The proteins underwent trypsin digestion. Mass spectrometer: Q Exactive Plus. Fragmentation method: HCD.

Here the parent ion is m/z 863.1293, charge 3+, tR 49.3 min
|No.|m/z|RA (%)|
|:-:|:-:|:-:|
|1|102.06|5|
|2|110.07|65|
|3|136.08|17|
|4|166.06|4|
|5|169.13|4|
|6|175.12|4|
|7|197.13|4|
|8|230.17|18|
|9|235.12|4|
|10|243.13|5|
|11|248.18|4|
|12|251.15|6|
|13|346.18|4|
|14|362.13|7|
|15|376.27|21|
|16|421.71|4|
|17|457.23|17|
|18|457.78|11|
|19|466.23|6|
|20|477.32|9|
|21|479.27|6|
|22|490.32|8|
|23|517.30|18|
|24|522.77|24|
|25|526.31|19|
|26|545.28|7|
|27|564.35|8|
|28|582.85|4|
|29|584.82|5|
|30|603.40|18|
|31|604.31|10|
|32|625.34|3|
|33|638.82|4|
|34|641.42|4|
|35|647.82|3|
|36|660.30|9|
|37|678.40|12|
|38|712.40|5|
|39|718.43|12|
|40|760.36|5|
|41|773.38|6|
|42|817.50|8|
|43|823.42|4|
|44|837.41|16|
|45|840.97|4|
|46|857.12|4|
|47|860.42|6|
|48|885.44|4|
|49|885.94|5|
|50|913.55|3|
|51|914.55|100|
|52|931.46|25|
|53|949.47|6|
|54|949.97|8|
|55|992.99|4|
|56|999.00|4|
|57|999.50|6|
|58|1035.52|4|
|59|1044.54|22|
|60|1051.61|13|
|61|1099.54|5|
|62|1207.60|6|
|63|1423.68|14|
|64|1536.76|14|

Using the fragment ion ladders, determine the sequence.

The neutral mass calculated from the precursor m/z 863.1293 and charge 3+ is 2586.366 Da.

y ions: C-terminus first, starting mass water plus a proton (19.018):
y1 376.27: +357.25 = K(+229.16)
y2 490.32: +114.05 = N
y3 603.40: +113.08 = L/I
y4 718.43: +115.03 = D
y5 817.50: +99.07 = V
y6 914.55: +97.05 = P
y7 1051.61: +137.06 = H
Subtract the last y ion from the whole peptide (MH+): 1535.76 = a gap of unknown composition

We read the b series from the N-terminus, starting from a proton (1.007):
b(n) 545.28: +544.27 = a gap that could be E + W, after taking off the terminal +229.16
b(n) 660.30: +115.02 = D
b(n) 773.38: +113.08 = L/I
b(n) 860.42: +87.04 = S
b(n) 931.46: +71.04 = A
b(n) 1044.54: +113.08 = L/I
b(n) 1207.60: +163.06 = Y
b(n) 1423.68: +216.08 = a gap that could be D + T, or E + S
b(n) 1536.76: +113.08 = L/I

What the steps support is [gap 544.27]DLSALY[gap 216.08]LHPVDLNK(+229.16); they leave the rest open. Mass does not tell L from I, so L stands for either.

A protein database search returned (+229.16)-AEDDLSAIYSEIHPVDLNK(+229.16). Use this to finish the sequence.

544.27: (+229.16)-AED, 544.270 by calculation
216.08: SE, 216.075 by calculation
The whole peptide comes to 2586.358 Da, against 2586.366 measured.

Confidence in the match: 0.99
Assignments: immonium E at 102.06, immonium H at 110.07, immonium Y at 136.08, int. PV-CO at 169.13, int. PV at 197.13, tag ion at 230.17, int. HP at 235.12, int. EI at 243.13, int. IH at 251.15, y1 at 376.27, y6^2 at 457.78, y2 at 490.32, y7-H2O^2 at 517.30, y7^2 at 526.31, b3 at 545.28, y8^2 at 582.85, y3 at 603.40, b4 at 660.30, y4 at 718.43, b5 at 773.38, y5 at 817.50, b13^2 at 837.41, parent-H2O^3 at 857.12, b6 at 860.42, b14^2 at 885.94, y6 at 914.55, b7 at 931.46, b16^2 at 992.99, b8 at 1044.54, y7 at 1051.61, b9 at 1207.60, b11 at 1423.68, b12 at 1536.76